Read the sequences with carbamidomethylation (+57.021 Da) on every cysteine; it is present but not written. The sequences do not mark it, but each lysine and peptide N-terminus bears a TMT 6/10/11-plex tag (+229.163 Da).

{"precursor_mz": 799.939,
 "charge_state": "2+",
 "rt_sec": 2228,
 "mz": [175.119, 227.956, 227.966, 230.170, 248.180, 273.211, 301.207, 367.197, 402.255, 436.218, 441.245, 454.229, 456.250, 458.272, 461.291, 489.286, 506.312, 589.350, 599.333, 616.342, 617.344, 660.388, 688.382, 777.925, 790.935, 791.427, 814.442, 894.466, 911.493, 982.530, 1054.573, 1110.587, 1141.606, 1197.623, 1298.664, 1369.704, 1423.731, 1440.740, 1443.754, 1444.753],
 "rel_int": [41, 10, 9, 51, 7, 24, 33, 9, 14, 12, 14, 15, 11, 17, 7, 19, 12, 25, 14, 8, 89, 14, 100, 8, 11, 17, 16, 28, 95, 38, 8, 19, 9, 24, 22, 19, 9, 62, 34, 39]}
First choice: ATSQAPPTASPSVR, very high, 99%
Modified residues: only the fixed ones | Elemental formula: C65[13C]4H116N19[15N]O23 | Matched intensity: 78% | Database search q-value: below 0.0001 | Protein match: Protein ELYS homolog (Elys, Q9VWE6) | Position in protein: 1973-1986 | Species: Drosophila melanogaster | Observed mass: 1597.863 Da | Stretches of unproven order: P7-T8, P11-V13
Fragment assignments: 688.382 (b5) | 911.493 (y9) | 617.344 (b4) | 230.170 (intact tag) | 175.119 (y1) | 982.530 (y10) | 301.207 (b1) | 894.466 (y9-NH3) | 589.350 (a4) | 1197.623 (y12) | 273.211 (a1) | 1298.664 (y13) | 489.286 (b3) | 1110.587 (y11) | 458.272 (y4) | 791.427 (precursor-NH3++) | 814.442 (y8) | 454.229 (int(PPTAS)) | 660.388 (a5) | 599.333 (b4-H2O) | 441.245 (y4-NH3) | 402.255 (b2) | 790.935 (precursor-H2O++) | 456.250 (y9++) | 1141.606 (b10) | 367.197 (int(APPT)) | 1054.573 (b9) | 616.342 (y6) | 461.291 (a3)

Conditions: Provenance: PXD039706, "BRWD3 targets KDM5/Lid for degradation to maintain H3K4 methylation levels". Sample organism: Drosophila melanogaster. Conditions of this sample: material: embryos; time: 18-24 h after egg laying; extract: anti-HA immunoprecipitation; mixed conditions: BRWD3-HA IP and Oregon-R control IP, 3 replicates each. enzyme=trypsin. The peptide ions were fragmented by HCD; the mass spectrometer was Orbitrap Fusion.